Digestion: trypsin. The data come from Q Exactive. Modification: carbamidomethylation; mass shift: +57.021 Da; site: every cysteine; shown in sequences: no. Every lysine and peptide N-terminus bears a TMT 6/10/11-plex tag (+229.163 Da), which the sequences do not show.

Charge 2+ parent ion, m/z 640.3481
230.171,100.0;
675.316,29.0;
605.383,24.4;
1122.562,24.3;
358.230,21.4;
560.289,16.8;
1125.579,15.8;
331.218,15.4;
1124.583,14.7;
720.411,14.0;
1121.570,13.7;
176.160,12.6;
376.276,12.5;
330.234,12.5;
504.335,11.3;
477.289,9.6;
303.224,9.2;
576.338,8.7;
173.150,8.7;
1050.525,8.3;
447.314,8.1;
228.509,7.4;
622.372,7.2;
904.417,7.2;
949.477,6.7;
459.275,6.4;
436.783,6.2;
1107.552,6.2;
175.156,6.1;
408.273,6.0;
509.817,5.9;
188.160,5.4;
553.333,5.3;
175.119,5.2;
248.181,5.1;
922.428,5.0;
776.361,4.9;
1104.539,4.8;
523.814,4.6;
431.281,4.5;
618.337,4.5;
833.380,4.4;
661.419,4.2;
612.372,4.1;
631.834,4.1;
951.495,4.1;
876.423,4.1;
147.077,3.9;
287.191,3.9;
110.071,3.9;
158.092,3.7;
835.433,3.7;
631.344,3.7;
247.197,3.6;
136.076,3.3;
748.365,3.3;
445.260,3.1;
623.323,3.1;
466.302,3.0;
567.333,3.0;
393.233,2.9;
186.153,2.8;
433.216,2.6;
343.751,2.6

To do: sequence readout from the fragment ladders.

The 2+ precursor ion, m/z 640.3481, has neutral mass 1278.682 Da.

Reading from the C-terminal end, the y series starts at water plus a proton (19.018):
y1 376.276: +357.258 = K(+229.16)
y2 447.314: +71.038 = A
y3 504.335: +57.021 = G
y4 605.383: +101.048 = T
y5 720.411: +115.028 = D
y6 835.433: +115.022 = D
y7 949.477: +114.044 = N
MH+ - last y ion: 330.21 = T with the terminal +229.16

Take a proton (1.007) as the start and read the b series from the N-terminus:
b1 331.218: +330.211 = T with the terminal +229.16
b2 445.260: +114.042 = N
b3 560.289: +115.029 = D
b4 675.316: +115.027 = D
b5 776.361: +101.045 = T
b6 833.380: +57.019 = G
b7 904.417: +71.037 = A
Subtract the last b ion from the whole peptide (MH+, less water): 357.26 = K(+229.16)

The peptide that matches is TNDDTGAK, with a calculated mass of 1278.682 Da.

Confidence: 99%
Fragment assignments: 376.276 y1, 447.314 y2, 504.335 y3, 605.383 y4, 720.411 y5, 835.433 y6, 949.477 y7, 331.218 b1, 445.260 b2, 560.289 b3, 675.316 b4, 776.361 b5, 833.380 b6, 904.417 b7, 303.224 a1, 748.365 a5, 876.423 a7, 631.344 precursor-H2O(2+), 631.834 precursor-NH3(2+), 230.171 tag ion